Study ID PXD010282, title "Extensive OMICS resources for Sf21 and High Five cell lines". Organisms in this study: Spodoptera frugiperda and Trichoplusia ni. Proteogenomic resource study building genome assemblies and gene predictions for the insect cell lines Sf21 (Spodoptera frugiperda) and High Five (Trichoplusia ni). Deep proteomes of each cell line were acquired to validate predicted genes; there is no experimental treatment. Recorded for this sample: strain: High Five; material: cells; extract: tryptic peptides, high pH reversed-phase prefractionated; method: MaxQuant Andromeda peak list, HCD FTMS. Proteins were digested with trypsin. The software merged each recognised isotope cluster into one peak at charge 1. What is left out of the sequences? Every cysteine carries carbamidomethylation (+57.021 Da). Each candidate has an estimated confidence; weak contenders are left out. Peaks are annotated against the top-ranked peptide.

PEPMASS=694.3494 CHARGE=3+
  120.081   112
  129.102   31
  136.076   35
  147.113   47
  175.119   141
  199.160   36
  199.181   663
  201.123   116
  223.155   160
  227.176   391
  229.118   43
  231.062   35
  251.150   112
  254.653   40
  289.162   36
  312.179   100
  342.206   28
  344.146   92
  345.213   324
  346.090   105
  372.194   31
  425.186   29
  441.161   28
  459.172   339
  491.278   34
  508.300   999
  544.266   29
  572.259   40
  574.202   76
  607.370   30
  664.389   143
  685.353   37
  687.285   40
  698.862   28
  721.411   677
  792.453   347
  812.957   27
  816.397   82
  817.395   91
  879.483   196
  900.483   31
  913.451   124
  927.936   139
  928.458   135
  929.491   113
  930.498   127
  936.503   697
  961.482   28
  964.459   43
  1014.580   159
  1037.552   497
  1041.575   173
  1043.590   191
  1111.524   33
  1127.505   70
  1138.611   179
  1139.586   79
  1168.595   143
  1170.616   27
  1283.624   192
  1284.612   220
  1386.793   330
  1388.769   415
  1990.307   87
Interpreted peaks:
mz,ion
175.119,y1
312.179,y2
508.300,y4
254.653,y4^2
607.370,y5
664.389,y6
721.411,y7
792.453,y8
879.483,y9
936.503,y10
1037.552,y11
1168.595,y12
1283.624,y13
698.862,y14^2
927.936,y18^2
227.176,b2
913.451,b8
491.278,y4-17
199.181,a2
201.123,internal LD-28
229.118,internal LD
231.062,internal DD
342.206,internal LLD
344.146,internal LDD
346.090,internal DDD
459.172,internal LDDD
Candidate: LLLDDDIDMTGSAGGVPVHR, 0.99
Molecular formula: C88H145N25O31S
Monoisotopic mass: 2080.0259 Da
Precursor mass error: +0.2 ppm
Intensity explained: 62%
Bond coverage: 14 of 19
Species: Trichoplusia ni
Order taken from the database: L3-D6, P17-V18